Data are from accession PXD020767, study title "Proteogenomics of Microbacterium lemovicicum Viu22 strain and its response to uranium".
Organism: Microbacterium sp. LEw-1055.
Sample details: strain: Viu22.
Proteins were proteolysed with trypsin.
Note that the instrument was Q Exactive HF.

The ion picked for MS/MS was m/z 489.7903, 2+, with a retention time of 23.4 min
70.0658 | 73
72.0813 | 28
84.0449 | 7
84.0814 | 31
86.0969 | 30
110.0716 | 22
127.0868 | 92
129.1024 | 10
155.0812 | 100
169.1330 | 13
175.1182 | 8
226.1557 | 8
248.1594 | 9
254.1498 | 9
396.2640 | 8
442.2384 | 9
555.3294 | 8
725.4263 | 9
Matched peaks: 248.1594 is y2, 442.2384 is y4, 555.3294 is y5, 725.4263 is y7, 155.0812 is b2, 254.1498 is b3, 129.1024 is y1-H2O, 127.0868 is a2, 226.1557 is a3, 70.0658 is imm P, 72.0813 is imm V, 84.0814 is imm K-NH3, 86.0969 is imm L/I, 110.0716 is imm H
ID: GPVGLIGHTK
P(correct): 99%
Calculated monoisotopic mass: 977.5658 Da | Precursor error: +0.2 ppm | Share of listed intensity explained: 93% | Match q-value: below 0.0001 | Measured neutral mass: 977.566 Da | Order not fixed by the main ion series: G1-P2, G4-L5, G7-H8, T9-K10